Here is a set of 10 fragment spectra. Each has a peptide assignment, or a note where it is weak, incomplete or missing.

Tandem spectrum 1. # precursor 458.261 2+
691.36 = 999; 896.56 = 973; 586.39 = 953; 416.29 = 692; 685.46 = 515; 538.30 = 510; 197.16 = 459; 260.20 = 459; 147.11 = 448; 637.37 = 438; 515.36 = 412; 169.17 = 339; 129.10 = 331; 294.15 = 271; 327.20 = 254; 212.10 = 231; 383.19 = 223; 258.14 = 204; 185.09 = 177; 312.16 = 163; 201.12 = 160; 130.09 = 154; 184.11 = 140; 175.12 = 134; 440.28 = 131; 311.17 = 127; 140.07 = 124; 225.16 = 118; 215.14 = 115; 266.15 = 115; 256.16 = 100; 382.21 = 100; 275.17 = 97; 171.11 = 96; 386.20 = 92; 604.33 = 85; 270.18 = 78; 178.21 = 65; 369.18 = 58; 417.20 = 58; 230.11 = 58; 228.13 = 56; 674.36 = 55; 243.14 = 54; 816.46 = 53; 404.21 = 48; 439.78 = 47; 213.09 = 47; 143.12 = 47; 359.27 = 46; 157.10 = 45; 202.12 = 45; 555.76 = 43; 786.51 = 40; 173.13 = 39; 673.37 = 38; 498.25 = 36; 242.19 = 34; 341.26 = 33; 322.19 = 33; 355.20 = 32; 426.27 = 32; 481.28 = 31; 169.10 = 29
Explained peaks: nothing assigned
Suggested sequence: not identified

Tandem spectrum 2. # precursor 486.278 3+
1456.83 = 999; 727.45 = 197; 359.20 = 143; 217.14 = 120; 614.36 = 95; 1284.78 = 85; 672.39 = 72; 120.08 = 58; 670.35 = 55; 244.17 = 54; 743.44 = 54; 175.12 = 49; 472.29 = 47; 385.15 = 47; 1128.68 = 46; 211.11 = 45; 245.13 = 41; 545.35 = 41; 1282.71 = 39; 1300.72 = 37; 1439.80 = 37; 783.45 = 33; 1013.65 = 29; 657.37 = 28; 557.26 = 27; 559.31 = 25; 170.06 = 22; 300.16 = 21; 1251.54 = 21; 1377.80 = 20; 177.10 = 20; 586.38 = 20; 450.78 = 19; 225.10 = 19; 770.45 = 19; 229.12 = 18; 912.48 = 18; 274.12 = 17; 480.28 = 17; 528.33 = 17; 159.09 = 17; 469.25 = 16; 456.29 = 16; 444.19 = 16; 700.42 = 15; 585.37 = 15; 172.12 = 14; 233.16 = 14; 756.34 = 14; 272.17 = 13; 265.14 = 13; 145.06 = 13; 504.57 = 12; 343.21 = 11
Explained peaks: 1456.83 -> precursor | 1284.78 -> y10 | 670.35 -> b6 | 175.12 -> y1 | 1128.68 -> y9 | 545.35 -> y4 | 1282.71 -> b11 | 783.45 -> b7 | 1013.65 -> y8 | 657.37 -> y5-NH3 | 557.26 -> b5 | 450.78 -> y7++ | 770.45 -> y6-NH3 | 912.48 -> b8 | 480.28 -> precursor-H2O+++ | 528.33 -> y4-NH3 | 444.19 -> b4 | 145.06 -> a2
Suggested sequence: GDRDILLETLRR [0.98]

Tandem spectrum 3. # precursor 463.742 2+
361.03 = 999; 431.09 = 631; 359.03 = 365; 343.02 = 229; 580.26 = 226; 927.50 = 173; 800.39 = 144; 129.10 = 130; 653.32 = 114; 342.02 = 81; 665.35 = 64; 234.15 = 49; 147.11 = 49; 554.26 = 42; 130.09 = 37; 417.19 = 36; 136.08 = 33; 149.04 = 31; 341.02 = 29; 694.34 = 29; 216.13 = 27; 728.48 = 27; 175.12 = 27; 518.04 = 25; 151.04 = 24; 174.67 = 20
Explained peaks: nothing assigned
Suggested sequence: unassigned

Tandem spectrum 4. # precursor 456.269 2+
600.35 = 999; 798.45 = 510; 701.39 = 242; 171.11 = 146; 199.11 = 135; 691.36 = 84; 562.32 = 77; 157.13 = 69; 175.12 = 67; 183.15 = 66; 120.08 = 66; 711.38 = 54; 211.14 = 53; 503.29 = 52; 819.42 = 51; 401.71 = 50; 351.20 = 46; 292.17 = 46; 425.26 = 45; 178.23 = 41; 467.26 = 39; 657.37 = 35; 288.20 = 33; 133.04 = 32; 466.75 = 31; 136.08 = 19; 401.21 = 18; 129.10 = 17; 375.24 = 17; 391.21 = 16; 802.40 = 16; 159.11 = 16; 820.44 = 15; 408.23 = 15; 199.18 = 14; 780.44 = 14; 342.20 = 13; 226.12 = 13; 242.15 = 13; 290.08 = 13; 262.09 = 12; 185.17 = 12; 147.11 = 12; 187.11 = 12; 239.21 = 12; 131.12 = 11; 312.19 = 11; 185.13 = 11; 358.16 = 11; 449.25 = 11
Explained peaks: 600.35 -> y5 | 798.45 -> y7 | 701.39 -> y6 | 171.11 -> internal-PT-CO | 199.11 -> internal-PT | 175.12 -> y1 | 183.15 -> a2 | 211.14 -> b2 | 503.29 -> y4 | 351.20 -> y6++ | 292.17 -> y5-NH3++ | 288.20 -> y2 | 375.24 -> y3 | 391.21 -> y7-NH3++ | 780.44 -> y7-H2O | 342.20 -> y6-H2O++ | 226.12 -> internal-PQ | 312.19 -> b3
Suggested sequence: IPTPQSIR [0.98]

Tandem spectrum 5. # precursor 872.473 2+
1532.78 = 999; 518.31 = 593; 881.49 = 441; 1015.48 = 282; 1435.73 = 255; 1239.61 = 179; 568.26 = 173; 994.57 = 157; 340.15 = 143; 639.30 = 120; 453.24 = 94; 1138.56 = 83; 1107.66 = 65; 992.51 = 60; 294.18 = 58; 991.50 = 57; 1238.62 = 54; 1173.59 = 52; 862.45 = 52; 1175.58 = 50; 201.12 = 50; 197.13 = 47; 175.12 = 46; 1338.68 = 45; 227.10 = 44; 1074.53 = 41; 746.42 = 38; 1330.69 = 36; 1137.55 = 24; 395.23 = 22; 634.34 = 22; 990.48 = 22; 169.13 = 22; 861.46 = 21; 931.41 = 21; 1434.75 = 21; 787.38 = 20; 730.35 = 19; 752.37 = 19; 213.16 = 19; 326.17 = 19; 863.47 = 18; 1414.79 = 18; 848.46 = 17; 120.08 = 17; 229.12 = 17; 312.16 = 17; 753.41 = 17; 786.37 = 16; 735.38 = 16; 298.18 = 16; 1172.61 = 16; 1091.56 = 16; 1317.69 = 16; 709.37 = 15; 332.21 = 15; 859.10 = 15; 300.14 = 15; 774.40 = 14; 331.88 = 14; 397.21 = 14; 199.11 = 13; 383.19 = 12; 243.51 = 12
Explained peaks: 518.31 -> y4 | 1238.62 -> y10 | 175.12 -> y1 | 746.42 -> y6 | 1137.55 -> y9 | 990.48 -> y8 | 861.46 -> y7 | 1434.75 -> y12 | 213.16 -> b2 | 863.47 -> precursor-H2O++ | 120.08 -> F immonium
Suggested sequence: IVPPVTFEDIDPVFR [0.85]

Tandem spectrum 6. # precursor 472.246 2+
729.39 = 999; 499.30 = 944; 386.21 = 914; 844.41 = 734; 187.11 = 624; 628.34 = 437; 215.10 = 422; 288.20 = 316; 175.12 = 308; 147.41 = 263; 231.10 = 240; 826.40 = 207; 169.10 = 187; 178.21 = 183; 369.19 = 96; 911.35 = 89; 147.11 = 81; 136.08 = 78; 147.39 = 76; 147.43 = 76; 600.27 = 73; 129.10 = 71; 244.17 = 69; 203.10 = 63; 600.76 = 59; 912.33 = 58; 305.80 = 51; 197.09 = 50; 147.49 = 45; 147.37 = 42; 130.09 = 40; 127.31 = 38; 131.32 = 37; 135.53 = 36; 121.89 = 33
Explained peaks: 729.39 -> y6 | 499.30 -> y4 | 386.21 -> y3 | 844.41 -> y7 | 187.11 -> a2 | 628.34 -> y5 | 215.10 -> b2 | 175.12 -> y1 | 231.10 -> internal-TE | 826.40 -> y7-H2O | 369.19 -> y3-NH3 | 203.10 -> internal-TE-CO | 197.09 -> b2-H2O
Suggested sequence: VDTELPNR [0.98]

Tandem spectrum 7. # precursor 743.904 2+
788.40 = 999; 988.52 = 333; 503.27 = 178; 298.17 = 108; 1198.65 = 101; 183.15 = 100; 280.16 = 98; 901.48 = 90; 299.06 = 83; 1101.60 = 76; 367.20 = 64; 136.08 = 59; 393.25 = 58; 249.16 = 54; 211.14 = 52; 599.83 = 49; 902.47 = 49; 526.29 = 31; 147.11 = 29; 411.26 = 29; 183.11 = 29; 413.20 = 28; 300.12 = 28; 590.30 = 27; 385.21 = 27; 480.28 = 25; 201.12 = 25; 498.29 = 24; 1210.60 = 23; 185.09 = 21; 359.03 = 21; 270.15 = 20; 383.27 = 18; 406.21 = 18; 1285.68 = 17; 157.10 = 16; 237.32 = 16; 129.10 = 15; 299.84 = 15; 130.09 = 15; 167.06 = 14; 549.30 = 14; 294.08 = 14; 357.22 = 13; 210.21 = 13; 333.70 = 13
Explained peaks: nothing assigned
Suggested sequence: none found

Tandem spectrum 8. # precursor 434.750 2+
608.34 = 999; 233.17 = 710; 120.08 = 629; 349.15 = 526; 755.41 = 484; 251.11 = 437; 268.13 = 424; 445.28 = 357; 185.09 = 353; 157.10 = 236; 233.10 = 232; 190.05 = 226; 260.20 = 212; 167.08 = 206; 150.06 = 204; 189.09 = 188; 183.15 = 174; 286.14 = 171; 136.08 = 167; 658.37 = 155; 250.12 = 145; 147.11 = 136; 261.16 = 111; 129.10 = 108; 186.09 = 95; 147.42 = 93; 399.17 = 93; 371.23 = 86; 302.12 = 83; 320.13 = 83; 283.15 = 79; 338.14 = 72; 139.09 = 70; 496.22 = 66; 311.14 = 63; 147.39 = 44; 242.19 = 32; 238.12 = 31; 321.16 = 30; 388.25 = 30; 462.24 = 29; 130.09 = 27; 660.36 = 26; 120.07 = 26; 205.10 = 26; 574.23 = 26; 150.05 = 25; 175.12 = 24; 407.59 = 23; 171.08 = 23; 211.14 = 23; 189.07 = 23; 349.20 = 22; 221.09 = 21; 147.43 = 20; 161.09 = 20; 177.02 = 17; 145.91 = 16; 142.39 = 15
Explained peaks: 608.34 -> y5 | 233.17 -> a2 | 120.08 -> F immonium | 349.15 -> internal-YGQ | 755.41 -> y6 | 445.28 -> y4 | 260.20 -> y2 | 136.08 -> Y immonium | 147.11 -> y1 | 261.16 -> b2 | 129.10 -> y1-H2O | 186.09 -> internal-GQ | 371.23 -> y3-NH3 | 283.15 -> internal-FY-CO | 496.22 -> internal-FYGQ | 311.14 -> internal-FY | 242.19 -> y2-H2O | 388.25 -> y3 | 462.24 -> internal-YGQL | 130.09 -> y1-NH3 | 221.09 -> internal-YG
Suggested sequence: LFYGQLK [0.55]; else LFYGQIK [0.40]
The I/L forms fit the peaks equally well.

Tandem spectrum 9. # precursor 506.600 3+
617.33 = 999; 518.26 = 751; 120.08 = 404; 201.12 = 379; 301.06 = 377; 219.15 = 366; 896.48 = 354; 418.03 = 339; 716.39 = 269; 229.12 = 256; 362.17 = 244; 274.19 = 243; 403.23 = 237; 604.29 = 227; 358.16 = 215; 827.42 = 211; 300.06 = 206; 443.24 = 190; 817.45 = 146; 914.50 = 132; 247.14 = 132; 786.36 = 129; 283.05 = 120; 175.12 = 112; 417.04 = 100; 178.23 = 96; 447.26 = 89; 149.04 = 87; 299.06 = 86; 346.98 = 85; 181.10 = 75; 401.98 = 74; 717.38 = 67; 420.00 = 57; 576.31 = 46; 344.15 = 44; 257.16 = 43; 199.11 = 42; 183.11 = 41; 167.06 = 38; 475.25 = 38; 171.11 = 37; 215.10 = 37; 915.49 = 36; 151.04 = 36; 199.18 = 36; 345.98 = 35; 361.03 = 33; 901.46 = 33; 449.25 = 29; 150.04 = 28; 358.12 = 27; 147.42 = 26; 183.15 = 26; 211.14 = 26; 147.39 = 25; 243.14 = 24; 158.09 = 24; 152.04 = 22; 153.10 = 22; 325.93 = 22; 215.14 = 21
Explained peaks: nothing assigned
Suggested sequence: no reliable match

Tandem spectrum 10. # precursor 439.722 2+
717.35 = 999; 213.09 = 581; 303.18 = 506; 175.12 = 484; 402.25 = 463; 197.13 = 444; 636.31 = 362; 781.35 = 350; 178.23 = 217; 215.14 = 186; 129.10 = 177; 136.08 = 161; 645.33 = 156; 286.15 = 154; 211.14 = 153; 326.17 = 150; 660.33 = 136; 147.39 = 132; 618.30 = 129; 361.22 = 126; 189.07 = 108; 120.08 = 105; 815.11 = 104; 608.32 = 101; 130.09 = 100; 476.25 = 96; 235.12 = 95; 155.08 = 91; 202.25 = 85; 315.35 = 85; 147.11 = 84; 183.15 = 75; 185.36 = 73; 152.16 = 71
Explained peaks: nothing assigned
Suggested sequence: unknown

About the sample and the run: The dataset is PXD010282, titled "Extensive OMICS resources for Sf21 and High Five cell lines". Species listed for the study: Spodoptera frugiperda and Trichoplusia ni. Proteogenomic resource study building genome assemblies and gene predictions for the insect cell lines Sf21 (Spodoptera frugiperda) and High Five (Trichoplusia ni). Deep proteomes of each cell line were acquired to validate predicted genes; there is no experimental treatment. Proteins were subjected to digestion with trypsin. Peaks come from MaxQuant's processed lists, in which most multiply charged fragments are given as 1+.